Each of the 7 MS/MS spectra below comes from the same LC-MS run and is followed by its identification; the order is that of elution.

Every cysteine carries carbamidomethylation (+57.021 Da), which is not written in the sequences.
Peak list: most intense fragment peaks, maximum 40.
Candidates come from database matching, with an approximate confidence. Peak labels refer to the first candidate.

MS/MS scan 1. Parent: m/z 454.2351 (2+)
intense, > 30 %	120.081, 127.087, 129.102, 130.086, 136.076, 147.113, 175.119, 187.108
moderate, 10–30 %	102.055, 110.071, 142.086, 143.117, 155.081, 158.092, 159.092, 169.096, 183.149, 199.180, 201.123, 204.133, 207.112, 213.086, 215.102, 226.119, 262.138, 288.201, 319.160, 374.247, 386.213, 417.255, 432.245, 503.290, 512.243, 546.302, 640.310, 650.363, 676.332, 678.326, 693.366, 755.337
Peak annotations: a(2) 187.108, F immonium 120.081, y(1) 175.119, y(5) 693.366, y(1)-NH3 158.092, E immonium 102.055, y(5)-NH3 676.332, b(2) 215.102, y(4) 546.302, y(3) 417.255
Suggested sequence: DVFEK(carb)AR (confidence 0.85)
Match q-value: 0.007 | From protein: Cell division cycle protein 48 (hCdc48, B5Y3R0) | Residues: 558-564

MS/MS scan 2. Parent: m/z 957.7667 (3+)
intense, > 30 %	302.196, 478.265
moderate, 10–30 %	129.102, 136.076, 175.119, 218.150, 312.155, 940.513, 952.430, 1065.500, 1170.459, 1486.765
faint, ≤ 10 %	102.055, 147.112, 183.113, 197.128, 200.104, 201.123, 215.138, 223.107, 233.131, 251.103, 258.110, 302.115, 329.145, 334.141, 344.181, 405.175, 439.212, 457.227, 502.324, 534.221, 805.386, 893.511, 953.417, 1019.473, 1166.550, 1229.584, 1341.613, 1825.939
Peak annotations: y(4) 478.265, y(9) 1065.500, y(1)-H2O 129.102, y(8) 952.430, Y immonium 136.076, y(2) 218.150, b(3)-H2O 312.155, b(2) 201.123, b(10) 1229.584, b(2)-H2O 183.113, y(1) 147.112, y(7)-H2O 805.386, y(10) 1166.550, int(TL-H2O) 197.128, int(QE) 258.110, E immonium 102.055, int(TLE) 344.181, int(TL) 215.138
Suggested sequence: LSEEDQERIEEQM(ox)ATLEETDPYAK picked at isotope +1 (confidence 0.85)
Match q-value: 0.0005 | From protein: Cytochrome b5 heme-binding domain-containing protein (PTTT1_LOCUS47413, A0A8J9TLS5) | Residues: 196-219

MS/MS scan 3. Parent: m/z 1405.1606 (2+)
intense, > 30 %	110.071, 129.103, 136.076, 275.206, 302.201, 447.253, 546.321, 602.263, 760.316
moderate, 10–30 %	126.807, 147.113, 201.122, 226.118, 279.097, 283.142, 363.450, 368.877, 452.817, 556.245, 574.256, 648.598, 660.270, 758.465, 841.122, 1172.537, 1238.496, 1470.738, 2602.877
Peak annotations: y(1)-H2O 129.103, H immonium 110.071, y(2) 275.206, y(5) 546.321, y(4) 447.253, b(7) 760.316, b(5) 602.263, Y immonium 136.076, a(5) 574.256, b(11) 1238.496, y(1) 147.113, y(13) 1470.738, y(7) 758.465, b(2) 279.097, b(12)-H2O(2+) 660.270
Suggested sequence: YDSVHGTYAEDVSFEEGYLVVGDKK picked at isotope +2 (confidence 0.90)
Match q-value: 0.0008 | From protein: Glyceraldehyde 3-phosphate dehydrogenase NAD(P) binding domain-containing protein (PTTT1_LOCUS20988, A0A8J9S5M9) | Residues: 48-72

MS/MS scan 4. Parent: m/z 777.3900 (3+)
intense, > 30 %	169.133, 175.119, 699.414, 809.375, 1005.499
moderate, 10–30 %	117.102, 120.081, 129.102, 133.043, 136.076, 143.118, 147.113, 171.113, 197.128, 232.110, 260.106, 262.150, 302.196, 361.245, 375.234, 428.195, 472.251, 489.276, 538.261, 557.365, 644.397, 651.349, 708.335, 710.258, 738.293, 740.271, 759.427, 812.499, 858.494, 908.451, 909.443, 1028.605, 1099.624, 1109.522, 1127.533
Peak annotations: y(8) 1005.499, y(6) 809.375, y(1) 175.119, y(7) 908.451, b(10) 1127.533, b(10)-H2O 1109.522, F immonium 120.081, y(5) 708.335
Suggested sequence: EM(ox)TVLTHIADPVPVTEEQFR picked at isotope +2 (confidence 0.90)
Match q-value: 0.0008 | From protein: Uncharacterized protein (PTTT1_LOCUS8346, A0A8J9S1A1) | Residues: 78-97

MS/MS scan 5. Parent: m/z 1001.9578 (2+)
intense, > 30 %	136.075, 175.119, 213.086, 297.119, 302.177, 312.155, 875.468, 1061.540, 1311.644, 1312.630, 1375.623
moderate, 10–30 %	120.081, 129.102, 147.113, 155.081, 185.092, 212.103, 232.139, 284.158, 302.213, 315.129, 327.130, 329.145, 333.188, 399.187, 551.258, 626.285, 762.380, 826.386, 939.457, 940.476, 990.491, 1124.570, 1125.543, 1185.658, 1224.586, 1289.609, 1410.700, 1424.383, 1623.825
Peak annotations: y(1) 175.119, y(10)-CH4SO 1061.540, y(12) 1375.623, int(PDV) 312.155, y(8)-CH4SO 875.468, b(3)-H2O 297.119, Y immonium 136.075, b(3) 315.129, y(10) 1125.543, F immonium 120.081, int(NPD) 327.130, y(7) 826.386, int(PDVS) 399.187, b(6) 626.285, y(3) 333.188, y(8) 939.457, y(5) 551.258, y(13)-CH4SO 1410.700
Suggested sequence: EANPDVSYADIFQM(ox)ASAR picked at isotope +2 (confidence 0.90)
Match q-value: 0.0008 | From protein: Plant heme peroxidase family profile domain-containing protein (PTTT1_LOCUS40782, A0A8J9XAI2) | Residues: 83-100

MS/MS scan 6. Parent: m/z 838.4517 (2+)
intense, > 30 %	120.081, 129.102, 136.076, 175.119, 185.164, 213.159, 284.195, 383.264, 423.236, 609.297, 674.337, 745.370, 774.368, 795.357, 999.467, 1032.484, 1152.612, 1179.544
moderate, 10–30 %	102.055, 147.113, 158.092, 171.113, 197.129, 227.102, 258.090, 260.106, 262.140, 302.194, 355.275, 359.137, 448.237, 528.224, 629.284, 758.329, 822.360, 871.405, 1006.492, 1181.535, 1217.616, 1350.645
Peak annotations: F immonium 120.081, a(2) 185.164, y(6) 674.337, b(2) 213.159, int(IGL) 284.195, y(1)-H2O 129.102, b(4) 383.264, y(10) 1032.484, y(7) 745.370, y(11) 1179.544, y(1) 147.113, int(PE) 227.102, y(4) 448.237, int(IG) 171.113, y(2) 262.140, E immonium 102.055
Suggested sequence: IVIGLFGTEAPESVDK picked at isotope +1 (confidence 0.99)
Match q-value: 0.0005 | From protein: PPIase cyclophilin-type domain-containing protein (PTTT1_LOCUS19747, A0A8J9TKJ6) | Residues: 148-163

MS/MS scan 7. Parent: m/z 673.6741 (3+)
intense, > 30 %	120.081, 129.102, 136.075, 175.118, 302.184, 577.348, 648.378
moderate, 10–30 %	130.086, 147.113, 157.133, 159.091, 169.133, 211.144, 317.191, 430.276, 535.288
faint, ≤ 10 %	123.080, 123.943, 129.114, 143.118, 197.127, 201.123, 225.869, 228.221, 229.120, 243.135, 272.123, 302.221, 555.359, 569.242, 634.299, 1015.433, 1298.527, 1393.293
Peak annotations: F immonium 120.081, y(5) 577.348, y(1) 175.118, y(6) 648.378, y(3) 317.191, int(PV-CO) 169.133, y(4) 430.276, int(EV-CO) 201.123, b(2) 243.135, int(PV) 197.127, int(EV) 229.120, R immonium 129.114
Suggested sequence: LEPVSGEVDESDLAFLAAR picked at isotope +1 (confidence 0.90)
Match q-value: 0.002 | From protein: Aminopeptidase N (PTTT1_LOCUS22163, A0A8J9S8T6) | Residues: 230-248

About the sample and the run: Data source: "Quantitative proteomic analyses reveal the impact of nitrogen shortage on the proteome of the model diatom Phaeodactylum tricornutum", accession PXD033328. The sample under study is from Phaeodactylum tricornutum. 20 µg protein stacked in NuPAGE gel, in-gel trypsin digestion, tip-based strong cation exchange into 4 fractions, C18 desalting; nanoLC (Reprosil C18, 140 min gradient) on Q Exactive HF, data-dependent MS/MS. Recorded for this sample: strain: Pt1 CCMP2561; material: cells; time: 7 days. The proteins had been digested by trypsin. Spectra from Q Exactive HF, fragmentation method HCD.